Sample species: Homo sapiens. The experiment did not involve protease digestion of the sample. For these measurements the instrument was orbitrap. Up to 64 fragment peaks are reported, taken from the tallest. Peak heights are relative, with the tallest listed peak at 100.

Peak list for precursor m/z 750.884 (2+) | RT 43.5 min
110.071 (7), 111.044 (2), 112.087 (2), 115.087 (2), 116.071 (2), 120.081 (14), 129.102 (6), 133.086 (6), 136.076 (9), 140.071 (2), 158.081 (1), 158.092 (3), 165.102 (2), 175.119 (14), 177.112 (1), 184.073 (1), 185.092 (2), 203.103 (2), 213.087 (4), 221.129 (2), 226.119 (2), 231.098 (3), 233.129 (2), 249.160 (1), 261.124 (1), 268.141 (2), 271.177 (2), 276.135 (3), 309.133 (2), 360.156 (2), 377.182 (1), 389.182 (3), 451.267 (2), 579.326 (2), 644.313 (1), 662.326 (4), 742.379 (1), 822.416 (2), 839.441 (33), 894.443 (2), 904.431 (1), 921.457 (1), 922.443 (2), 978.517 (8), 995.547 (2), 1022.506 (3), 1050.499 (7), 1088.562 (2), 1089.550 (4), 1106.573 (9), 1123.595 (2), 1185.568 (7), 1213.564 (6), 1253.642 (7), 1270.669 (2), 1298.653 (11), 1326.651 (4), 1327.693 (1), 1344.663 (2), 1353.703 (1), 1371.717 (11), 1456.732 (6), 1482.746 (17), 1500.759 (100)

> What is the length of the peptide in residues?
Its length is 11 residues.

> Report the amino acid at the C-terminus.
Arginine (R).

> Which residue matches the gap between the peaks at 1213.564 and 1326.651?
gap=113.087; residue=leucine or isoleucine (L/I); residue mass=113.084

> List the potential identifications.
ETFQRPYQYLR (prob. 99%)

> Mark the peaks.
R-NH3 immonium 112.087
F immonium 120.081
Y immonium 136.076
y1-NH3 158.092
y1 175.119
a2 203.103
b2-H2O 213.087
b2 231.098
int. PY-CO 233.129
int. PY 261.124
y2-NH3 271.177
int. FQ 276.135
b3-H2O 360.156
int. TFQ 377.182
int. PYQ 389.182
y3 451.267
y4 579.326
b5-H2O 644.313
b5 662.326
y6-NH3 822.416
y6 839.441
a7 894.443
b7-H2O 904.431
b7 922.443
y7-NH3 978.517
y7 995.547
a8 1022.506
b8 1050.499
y8-NH3 1106.573
y8 1123.595
a9 1185.568
b9 1213.564
y9-NH3 1253.642
y9 1270.669
a10 1298.653
b10 1326.651
y10-H2O 1353.703
y10 1371.717
precursor 1500.759

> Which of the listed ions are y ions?
y1, y3, y4, y6, y7, y8, y9 and y10.